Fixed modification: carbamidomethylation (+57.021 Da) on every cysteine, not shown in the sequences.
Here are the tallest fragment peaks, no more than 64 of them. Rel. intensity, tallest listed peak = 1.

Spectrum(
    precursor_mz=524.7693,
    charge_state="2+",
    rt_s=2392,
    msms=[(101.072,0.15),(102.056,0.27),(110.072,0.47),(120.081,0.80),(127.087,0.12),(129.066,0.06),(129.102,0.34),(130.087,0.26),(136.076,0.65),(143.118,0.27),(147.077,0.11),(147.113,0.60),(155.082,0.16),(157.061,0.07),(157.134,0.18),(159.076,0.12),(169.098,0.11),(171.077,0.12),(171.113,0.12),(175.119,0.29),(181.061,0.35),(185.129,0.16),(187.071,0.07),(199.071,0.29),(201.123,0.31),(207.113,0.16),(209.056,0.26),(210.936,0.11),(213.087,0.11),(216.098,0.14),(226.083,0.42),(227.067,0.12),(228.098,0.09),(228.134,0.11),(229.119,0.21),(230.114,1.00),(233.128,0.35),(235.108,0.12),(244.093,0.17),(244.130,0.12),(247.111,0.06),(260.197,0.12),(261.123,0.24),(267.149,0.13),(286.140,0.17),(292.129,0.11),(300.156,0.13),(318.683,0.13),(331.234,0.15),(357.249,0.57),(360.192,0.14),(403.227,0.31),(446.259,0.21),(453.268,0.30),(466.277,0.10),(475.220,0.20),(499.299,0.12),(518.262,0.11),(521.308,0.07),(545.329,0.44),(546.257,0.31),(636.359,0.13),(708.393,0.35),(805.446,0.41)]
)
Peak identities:
| m/z | ion |
|---|---|
| 147.113 | y(1) +K |
| 260.197 | y(2) +I |
| 331.234 | y(3) +A |
| 446.259 | y(4) +D |
| 545.329 | y(5) +V |
| 708.393 | y(6) +Y |
| 805.446 | y(7) +P |
| 403.227 | y(7)^2+ |
| 244.093 | b(2) +EN |
| 129.102 | y(1)-18 |
| 130.087 | y(1)-17 |
| 226.083 | b(2)-18 |
| 227.067 | b(2)-17 |
| 102.056 | a(1) |
| 216.098 | a(2) |
| 286.140 | int(VDA) |
| 300.156 | int(DAI) |
| 360.192 | int(PYV) |
| 475.220 | int(PYVD) |
| 546.257 | int(PYVDA) |
| 136.076 | imm. Y |
Rank 1: ENPYVDAIK
Reliability: confident
Modified residues: none
Molecular formula: C47H73N11O16
Monoisotopic mass: 1047.5237 Da
Share of listed intensity explained: 40%
Bonds covered: 7 of 8
Protein: Guanine nucleotide-binding protein G(q) subunit alpha (GNAQ, P50148)
Protein positions: 125-133
Organism: Homo sapiens
Cleavage: one end was not made by the enzyme

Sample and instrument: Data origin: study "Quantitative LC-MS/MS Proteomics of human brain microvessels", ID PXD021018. Organism(s): Homo sapiens. Recorded for this sample: material: brain microvessels; extract: tryptic peptides (FASP). The proteins had been digested by trypsin. Which instrument and fragmentation? Q Exactive HF and HCD.